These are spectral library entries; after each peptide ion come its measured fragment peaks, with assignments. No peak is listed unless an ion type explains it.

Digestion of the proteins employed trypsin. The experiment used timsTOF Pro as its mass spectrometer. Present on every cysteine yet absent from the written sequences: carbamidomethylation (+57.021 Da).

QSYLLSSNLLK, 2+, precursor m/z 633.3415
picco 774.471: 100 [y7]
picco 661.380: 84 [y6]
picco 887.558: 67 [y8]
picco 1050.603: 59 [y9]
picco 1137.654: 34 [y10]
picco 474.231: 31 [b4-H2O]
picco 361.155: 29 [b3-H2O]
picco 675.336: 23 [b6-NH3]
picco 988.494: 21 [b9-H2O]
picco 875.427: 21 [b8-H2O]
picco 574.352: 19 [y5]
picco 362.138: 12 [b3-NH3]
picco 475.222: 11 [b4-NH3]
picco 624.845: 11 [parent-NH3++]
picco 588.310: 9 [b5-NH3]
Certainty: 0.90

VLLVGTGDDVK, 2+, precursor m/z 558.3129
picco 903.472: 100 [y9]
picco 691.322: 99 [y7]
picco 790.390: 83 [y8]
picco 634.298: 32 [y6]
picco 326.241: 23 [b3]
picco 673.316: 12 [y7-H2O]
picco 213.158: 11 [b2]
picco 1016.564: 10 [y10]
picco 885.468: 7 [y9-H2O]
picco 533.253: 6 [y5]
Certainty: 0.99

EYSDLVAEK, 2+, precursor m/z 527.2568
picco 761.399: 100 [y7]
picco 559.342: 44 [y5]
picco 347.191: 38 [y3]
picco 674.368: 36 [y6]
picco 477.158: 25 [b4-H2O]
picco 924.464: 25 [y8]
picco 590.241: 16 [b5-H2O]
picco 276.155: 10 [y2]
picco 265.117: 7 [a2]
picco 362.133: 4 [b3-H2O]
Certainty: 0.99